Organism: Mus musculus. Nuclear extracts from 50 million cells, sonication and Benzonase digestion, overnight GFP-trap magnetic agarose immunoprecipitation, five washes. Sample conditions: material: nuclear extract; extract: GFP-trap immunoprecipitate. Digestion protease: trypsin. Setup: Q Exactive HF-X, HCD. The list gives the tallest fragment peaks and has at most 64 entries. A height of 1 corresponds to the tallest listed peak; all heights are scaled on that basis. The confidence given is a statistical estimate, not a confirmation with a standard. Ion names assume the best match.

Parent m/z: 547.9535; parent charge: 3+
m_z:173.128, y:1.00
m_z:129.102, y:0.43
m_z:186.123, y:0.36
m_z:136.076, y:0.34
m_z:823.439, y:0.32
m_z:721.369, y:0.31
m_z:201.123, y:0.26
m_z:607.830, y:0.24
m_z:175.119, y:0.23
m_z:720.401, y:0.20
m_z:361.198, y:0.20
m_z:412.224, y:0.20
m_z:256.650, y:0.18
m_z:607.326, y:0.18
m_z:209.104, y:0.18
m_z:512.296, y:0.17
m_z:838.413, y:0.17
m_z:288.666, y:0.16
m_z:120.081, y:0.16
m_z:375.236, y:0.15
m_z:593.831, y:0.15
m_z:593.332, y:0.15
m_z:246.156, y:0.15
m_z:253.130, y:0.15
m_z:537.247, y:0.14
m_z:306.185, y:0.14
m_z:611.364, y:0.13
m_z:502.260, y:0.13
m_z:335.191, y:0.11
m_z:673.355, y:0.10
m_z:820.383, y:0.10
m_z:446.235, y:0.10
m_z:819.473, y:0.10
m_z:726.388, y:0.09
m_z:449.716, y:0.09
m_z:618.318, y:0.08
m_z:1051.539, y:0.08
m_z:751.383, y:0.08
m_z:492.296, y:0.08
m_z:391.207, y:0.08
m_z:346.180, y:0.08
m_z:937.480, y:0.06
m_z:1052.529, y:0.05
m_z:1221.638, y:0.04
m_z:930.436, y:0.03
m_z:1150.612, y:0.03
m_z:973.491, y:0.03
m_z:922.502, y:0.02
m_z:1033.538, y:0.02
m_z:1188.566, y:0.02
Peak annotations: y_3 +TSK = 335.19; y_5 +SD = 537.25; y_7 +TL = 751.38; y_8 +S = 838.41; y_9 +V = 937.48; y_10 +N = 1051.54; y_11 +H = 1188.57; y_14++ +PGV = 721.37; b_2 +SL = 201.12; b_9++ = 446.24; y_1-H2O = 129.10; a_2 = 173.13; int PGVH = 391.21
Proposed peptide: SLPGVHNVSTLSDTSK
Probability correct: 99%
Modified residues: none
Chemical formula: C69H116N20O26
Calculated mass: 1640.8370 Da
Mass error: +1.0 ppm
Bond coverage: 8 of 15
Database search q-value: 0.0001
Observed mass: 1640.839 Da
Likely co-fragmented peptide: IVAHAVEVPDVHTVR (3+), giving y_1 = 175.12; y_3 = 375.24; y_4 = 512.30; y_5 = 611.36; b_7 = 720.40; y_6 = 726.39; b_8 = 819.47; y_7 = 823.44; y_8 = 922.50; y_10 = 1150.61